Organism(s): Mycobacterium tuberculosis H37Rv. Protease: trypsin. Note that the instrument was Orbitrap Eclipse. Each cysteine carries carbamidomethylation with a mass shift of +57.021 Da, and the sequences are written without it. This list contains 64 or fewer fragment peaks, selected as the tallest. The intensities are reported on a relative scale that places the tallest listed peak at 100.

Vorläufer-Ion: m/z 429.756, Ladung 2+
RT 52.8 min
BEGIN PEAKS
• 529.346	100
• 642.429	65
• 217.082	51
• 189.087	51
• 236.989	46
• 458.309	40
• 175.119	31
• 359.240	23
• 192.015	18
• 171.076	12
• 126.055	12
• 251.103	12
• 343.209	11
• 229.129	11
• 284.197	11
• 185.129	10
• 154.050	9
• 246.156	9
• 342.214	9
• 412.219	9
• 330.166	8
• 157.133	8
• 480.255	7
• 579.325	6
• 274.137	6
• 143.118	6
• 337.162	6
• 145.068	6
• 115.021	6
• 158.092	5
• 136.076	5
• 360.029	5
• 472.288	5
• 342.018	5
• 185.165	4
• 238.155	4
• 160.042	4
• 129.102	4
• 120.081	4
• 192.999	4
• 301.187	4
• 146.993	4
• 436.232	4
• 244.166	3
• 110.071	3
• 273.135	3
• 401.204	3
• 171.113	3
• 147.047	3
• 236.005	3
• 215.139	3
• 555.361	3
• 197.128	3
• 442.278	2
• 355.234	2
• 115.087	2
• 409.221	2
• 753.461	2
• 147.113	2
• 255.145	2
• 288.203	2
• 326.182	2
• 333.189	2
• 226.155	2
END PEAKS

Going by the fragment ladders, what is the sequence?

The precursor, m/z 429.756 with charge state 2+, has neutral mass 857.497 Da.

y-ion series, C-terminus onward, starting at 19.018 (water plus a proton):
y1 175.119: +156.101 = R
y2 246.156: +71.037 = A
y3 359.240: +113.084 = L/I
y4 458.309: +99.069 = V
y5 529.346: +71.037 = A
y6 642.429: +113.083 = L/I
The last y ion falls 216.08 short of MH+, which corresponds to a gap that could be D + T, or E + S

Here is the b series, read from the N-terminus and starting from a proton (1.007):
b2 217.082: +216.075 = a gap that could be D + T, or E + S
b3 330.166: +113.084 = L/I
b4 401.204: +71.038 = A

Together the steps give [216.075 Da]LAVLAR, with each open stretch written as its mass. Each L may be isoleucine.

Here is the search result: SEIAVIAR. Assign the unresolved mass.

Gap 216.075 -> SE (216.075)
Its calculated mass is 857.497 Da, and the precursor gives 857.497.

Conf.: near certain
Peak labels: 175.12 is y1, 246.16 is y2, 359.24 is y3, 458.31 is y4, 529.35 is y5, 642.43 is y6, 217.08 is b2, 330.17 is b3, 401.20 is b4, 158.09 is y1-NH3, 229.13 is y2-NH3, 342.21 is y3-NH3, 753.46 is y7-H2O, 189.09 is a2, 143.12 is AV-CO internal, 157.13 is IA-CO internal, 171.11 is AV internal, 185.13 is IA internal, 284.20 is IAV internal, 355.23 is AVIA internal
Apparently also in the isolation window: AQHVPAELVPAR [z=3] - 337.16 is b3, 343.21 is y3, 436.23 is b4, 442.28 is y4, 555.36 is y5